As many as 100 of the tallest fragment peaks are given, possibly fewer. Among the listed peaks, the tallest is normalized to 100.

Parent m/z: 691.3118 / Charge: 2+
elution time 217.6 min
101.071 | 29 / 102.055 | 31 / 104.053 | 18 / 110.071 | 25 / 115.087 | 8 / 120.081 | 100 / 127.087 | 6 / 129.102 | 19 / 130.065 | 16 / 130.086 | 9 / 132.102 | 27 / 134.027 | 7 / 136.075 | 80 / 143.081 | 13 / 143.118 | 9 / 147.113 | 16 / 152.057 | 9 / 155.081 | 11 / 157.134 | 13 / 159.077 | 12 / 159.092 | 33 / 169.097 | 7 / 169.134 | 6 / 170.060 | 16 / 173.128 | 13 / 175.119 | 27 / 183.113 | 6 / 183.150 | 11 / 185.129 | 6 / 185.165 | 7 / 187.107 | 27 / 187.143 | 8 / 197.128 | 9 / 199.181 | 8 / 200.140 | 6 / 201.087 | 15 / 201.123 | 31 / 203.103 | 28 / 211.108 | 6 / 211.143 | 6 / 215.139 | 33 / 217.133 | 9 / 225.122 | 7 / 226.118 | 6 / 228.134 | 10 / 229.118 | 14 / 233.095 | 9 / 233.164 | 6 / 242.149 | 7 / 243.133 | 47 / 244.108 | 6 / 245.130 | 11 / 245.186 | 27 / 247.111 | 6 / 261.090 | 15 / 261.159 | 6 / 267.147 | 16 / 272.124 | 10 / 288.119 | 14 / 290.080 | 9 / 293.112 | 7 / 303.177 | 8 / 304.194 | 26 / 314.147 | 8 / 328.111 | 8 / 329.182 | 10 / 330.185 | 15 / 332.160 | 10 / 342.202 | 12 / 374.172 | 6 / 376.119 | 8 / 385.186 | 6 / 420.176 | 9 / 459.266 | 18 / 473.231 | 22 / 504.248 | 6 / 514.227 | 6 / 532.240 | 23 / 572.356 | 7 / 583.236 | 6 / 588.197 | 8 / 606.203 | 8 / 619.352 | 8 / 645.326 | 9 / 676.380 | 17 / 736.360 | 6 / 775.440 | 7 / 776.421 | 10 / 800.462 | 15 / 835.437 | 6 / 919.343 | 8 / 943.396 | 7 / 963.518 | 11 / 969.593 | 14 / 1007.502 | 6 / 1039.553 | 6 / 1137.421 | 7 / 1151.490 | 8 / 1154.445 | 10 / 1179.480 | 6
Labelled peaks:
- y1+ +L, 132.102
- y2+ +L, 245.186
- y7+, 776.421
- b2+ +ME, 261.090
- b3+ +D, 376.119
- b5+ +TE, 606.203
- b10+, 1137.421
- b5-H2O+, 588.197
- b8-H2O+, 919.343
- a2+, 233.095
- E immonium, 102.055
- M immonium, 104.053
- F immonium, 120.081
Sequence: MEDTEPFSAELL (more likely than not, 65%)
Neutral mass: 1380.609 Da

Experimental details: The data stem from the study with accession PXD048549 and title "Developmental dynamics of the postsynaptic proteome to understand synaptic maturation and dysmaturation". Species listed for the study: Callithrix jacchus and Mus musculus. The sample: health: normal; time: adult; extract: postsynaptic density fraction. Protease: trypsin. How were the spectra acquired? On Q Exactive HF-X, using HCD.